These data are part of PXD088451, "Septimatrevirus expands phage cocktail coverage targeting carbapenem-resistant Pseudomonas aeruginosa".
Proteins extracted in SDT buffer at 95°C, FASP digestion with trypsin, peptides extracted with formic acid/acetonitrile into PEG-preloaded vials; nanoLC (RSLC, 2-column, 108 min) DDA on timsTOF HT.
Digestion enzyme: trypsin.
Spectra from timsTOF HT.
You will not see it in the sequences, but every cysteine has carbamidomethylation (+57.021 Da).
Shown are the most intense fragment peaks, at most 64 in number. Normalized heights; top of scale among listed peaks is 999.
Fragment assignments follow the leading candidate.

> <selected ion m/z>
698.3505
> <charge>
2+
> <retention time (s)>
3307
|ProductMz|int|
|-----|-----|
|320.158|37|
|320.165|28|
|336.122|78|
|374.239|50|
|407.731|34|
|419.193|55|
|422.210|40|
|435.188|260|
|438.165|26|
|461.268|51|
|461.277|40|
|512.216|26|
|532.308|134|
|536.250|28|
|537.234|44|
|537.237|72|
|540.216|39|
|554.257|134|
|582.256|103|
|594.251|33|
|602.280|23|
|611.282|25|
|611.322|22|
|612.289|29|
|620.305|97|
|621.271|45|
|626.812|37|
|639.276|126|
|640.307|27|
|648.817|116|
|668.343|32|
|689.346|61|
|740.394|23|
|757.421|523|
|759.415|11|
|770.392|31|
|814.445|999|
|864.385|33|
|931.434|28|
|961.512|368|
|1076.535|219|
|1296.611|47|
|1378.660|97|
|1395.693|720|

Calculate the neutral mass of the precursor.
1394.686 Da, which is the difference m/z − 1.00728 multiplied by 2.

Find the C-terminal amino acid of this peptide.
Lysine, K.

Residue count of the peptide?
The peptide has 13 residues.

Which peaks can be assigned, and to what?
320.158 b3
336.122 GYD internal
374.239 y3
407.731 y8^2+
435.188 b4
461.268 y4
532.308 y5
554.257 a5
582.256 b5
611.282 a6
620.305 y11^2+
621.271 b6-18
639.276 b6
640.307 y12-17^2+
648.817 y12^2+
689.346 parent-18^2+
740.394 y7-17
757.421 y7
814.445 y8
864.385 b8
961.512 y9
1076.535 y10
1296.611 y12
1395.693 parent

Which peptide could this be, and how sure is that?
VGYDFGPQASNLK (almost certain, 99%)